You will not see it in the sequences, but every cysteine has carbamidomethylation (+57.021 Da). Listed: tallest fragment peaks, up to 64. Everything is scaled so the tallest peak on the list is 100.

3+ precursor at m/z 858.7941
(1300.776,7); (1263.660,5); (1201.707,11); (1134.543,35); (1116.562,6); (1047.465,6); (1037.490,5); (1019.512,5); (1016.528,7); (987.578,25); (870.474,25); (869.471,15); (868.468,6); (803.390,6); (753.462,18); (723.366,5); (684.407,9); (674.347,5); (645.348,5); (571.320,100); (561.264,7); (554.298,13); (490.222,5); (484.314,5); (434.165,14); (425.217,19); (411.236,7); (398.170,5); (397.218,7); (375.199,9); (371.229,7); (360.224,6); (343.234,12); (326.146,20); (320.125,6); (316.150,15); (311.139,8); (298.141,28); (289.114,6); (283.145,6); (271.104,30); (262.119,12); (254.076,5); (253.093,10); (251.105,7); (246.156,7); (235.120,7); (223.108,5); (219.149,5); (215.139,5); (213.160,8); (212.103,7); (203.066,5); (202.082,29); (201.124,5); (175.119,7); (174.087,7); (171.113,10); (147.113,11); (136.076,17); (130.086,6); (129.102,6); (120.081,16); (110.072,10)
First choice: DSLLENNNFNIVTLPHPAGGKPVK
Match confidence: very likely, 90%
Modifications: none
Error: +0.1 ppm
Bond coverage: 9 of 23
Source protein: Ribonuclease H2 subunit B (LOC118262317, A0A9R0DUU5)
Neutral mass: 2573.360 Da
Stretches of unproven order: D1-S2, L4-F9, N10-I11, T13-L14, P15-H16, P17-K21, P22-V23
Peaks accounted for: 110.072: immonium H; 120.081: immonium F; 129.102: y1-H2O+; 130.086: y1-NH3+; 147.113: y1+; 203.066: b2+; 298.141: b3-H2O+; 316.150: b3+; 343.234: y3+; 411.236: internal PAGGK; 753.462: y8+; 987.578: y10+; 1047.465: b9+; 1201.707: y12+; 1300.776: y13+

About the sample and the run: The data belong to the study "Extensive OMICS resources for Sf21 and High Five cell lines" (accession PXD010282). The study covers Spodoptera frugiperda and Trichoplusia ni. The sample: strain: Sf21; material: cells; extract: tryptic peptides, high pH reversed-phase prefractionated; method: MaxQuant Andromeda peak list, HCD FTMS. Enzyme used for proteolysis: trypsin. These are deconvoluted peaks, so an ion of higher charge, the precursor included, can appear at its 1+ m/z.